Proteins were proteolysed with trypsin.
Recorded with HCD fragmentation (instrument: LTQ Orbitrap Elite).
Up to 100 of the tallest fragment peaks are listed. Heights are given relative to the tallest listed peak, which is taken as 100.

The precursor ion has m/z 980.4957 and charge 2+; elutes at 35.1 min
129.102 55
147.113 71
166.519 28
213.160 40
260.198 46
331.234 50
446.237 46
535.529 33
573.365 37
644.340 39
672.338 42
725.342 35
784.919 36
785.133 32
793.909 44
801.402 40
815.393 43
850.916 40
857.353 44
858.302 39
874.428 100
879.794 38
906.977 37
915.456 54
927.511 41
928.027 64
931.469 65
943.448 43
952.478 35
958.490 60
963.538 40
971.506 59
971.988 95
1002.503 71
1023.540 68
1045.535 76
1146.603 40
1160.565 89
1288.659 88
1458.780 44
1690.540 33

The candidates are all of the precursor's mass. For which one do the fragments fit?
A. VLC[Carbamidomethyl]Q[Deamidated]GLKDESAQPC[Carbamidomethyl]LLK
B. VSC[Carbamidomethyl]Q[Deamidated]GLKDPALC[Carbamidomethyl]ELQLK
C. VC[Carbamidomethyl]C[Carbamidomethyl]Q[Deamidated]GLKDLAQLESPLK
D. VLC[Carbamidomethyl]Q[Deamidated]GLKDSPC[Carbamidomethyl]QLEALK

D
The number of matched b and y ions is 11 for A, 3 for B, 3 for C and 16 for D.

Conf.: 0.99
Matched peaks: 129.102 y1-H2O, 147.113 y1, 213.160 b2, 260.198 y2, 331.234 y3, 573.365 y5, 644.340 a6, 672.338 b6, 815.393 b14++, 850.916 b15++, 874.428 y15++, 915.456 b8, 958.490 y8, 971.506 p-H2O++, 971.988 p-NH3++, 1002.503 b9, 1045.535 y9, 1160.565 y10, 1288.659 y11, 1458.780 y13